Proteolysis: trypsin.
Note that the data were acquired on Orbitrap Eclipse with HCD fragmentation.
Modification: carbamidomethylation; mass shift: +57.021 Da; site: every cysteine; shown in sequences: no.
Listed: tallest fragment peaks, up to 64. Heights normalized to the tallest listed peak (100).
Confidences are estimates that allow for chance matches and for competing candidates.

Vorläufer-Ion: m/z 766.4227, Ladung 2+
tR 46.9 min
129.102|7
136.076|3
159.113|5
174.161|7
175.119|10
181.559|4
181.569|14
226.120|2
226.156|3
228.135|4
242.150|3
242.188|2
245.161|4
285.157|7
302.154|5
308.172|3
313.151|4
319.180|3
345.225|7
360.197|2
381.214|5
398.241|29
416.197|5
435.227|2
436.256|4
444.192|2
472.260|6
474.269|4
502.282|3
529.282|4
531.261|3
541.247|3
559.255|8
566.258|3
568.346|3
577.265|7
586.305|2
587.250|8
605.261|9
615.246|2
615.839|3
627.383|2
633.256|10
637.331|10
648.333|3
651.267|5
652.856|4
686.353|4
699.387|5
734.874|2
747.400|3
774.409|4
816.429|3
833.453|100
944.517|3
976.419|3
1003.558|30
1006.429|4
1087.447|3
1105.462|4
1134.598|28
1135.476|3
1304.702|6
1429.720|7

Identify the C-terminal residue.
Arginine, written R.

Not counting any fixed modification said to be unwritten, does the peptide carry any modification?
Yes. To be listed: acetylation on K3, acetylation on K5 and acetylation on K10.

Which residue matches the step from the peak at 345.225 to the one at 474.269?
It works out to 129.044, which fits glutamate (E) (residue mass 129.043).

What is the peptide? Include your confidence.
* LNK[+42.0106]MK[+42.0106]PVYEK[+42.0106]R | 0.90

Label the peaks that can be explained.
136.08: imm. Y; 175.12: y1+; 228.14: b2+; 285.16: int(NK[+42.0106]); 302.15: int(K[+42.0106]M); 345.23: y2+; 381.21: b3-NH3+; 398.24: b3+; 416.20: int(NK[+42.0106]M); 472.26: int(K[+42.0106]MK[+42.0106]); 474.27: y3+; 502.28: y7++; 529.28: b4+; 586.31: int(NK[+42.0106]MK[+42.0106]); 637.33: y4+; 652.86: y9++; 699.39: b5+; 816.43: y6-NH3+; 833.45: y6+; 1003.56: y7+; 1134.60: y8+; 1304.70: y9+